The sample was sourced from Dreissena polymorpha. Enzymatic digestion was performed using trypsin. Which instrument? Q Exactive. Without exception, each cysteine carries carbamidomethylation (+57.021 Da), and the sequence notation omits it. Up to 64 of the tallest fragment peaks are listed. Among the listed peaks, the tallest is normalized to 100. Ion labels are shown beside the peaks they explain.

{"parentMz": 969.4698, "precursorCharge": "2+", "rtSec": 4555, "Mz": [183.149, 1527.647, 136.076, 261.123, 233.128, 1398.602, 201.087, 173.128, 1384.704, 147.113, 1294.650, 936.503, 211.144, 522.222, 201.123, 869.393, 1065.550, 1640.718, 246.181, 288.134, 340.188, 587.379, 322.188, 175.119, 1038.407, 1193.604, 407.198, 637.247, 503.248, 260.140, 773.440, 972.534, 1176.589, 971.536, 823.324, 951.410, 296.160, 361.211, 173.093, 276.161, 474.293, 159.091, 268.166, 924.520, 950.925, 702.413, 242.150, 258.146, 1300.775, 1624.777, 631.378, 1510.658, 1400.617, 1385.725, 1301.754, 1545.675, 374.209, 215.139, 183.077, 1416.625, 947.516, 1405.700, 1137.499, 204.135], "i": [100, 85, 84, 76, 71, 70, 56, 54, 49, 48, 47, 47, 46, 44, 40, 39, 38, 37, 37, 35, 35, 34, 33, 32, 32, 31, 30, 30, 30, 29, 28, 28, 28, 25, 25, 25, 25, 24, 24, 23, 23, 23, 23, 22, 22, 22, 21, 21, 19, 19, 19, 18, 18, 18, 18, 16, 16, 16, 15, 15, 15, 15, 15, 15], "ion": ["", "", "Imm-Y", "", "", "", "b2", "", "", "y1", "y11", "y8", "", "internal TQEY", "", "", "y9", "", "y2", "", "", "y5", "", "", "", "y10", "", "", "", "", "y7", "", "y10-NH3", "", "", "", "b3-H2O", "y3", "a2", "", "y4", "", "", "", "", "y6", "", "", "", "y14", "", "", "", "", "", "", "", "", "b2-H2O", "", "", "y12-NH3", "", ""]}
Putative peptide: EALSDQTQEYADLLDVK [99%]
Molecular formula: C83H132N20O33
Monoisotopic mass: 1936.9266 Da
Precursor mass error: -0.8 ppm
Explained intensity: 32%
Bonds covered: 13 of 16
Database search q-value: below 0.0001
Protein match: IF rod domain-containing protein (DPMN_107716, A0A9D4QLA8)
Location: 367-383